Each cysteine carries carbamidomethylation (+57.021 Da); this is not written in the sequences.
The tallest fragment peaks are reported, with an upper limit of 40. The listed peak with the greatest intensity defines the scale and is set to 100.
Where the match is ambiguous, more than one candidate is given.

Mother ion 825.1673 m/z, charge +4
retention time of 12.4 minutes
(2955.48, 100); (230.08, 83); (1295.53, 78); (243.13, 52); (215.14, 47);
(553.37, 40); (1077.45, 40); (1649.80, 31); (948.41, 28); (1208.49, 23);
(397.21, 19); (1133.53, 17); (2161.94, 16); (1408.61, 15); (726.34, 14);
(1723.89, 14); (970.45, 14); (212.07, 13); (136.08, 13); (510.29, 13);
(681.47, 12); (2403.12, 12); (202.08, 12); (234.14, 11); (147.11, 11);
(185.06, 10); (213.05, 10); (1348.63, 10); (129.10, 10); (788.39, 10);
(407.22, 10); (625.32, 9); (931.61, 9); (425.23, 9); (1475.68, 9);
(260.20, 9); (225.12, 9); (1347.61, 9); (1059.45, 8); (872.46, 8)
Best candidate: DNIPEDLRDPFYVDQYEQEHIKPPVIK - 90%
PTMs: none | Intensity explained: 41% | Bond coverage: 9 of 26 | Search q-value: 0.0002 | Neutral mass: 3296.640 Da
Marked peaks: 129.10 -> y1-18, 136.08 -> Y immonium, 147.11 -> y1, 202.08 -> a2, 212.07 -> b2-18, 213.05 -> b2-17, 230.08 -> b2, 260.20 -> y2, 553.37 -> y5, 681.47 -> y6, 726.34 -> internal-PEDLRD, 931.61 -> y8, 1475.68 -> b12, 1723.89 -> y14, 2955.48 -> y24

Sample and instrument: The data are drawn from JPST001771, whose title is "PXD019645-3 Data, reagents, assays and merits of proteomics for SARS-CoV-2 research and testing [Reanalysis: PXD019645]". Experimental condition: material: cells. The peptides result from digestion with trypsin. MS instrument: Orbitrap Fusion Lumos.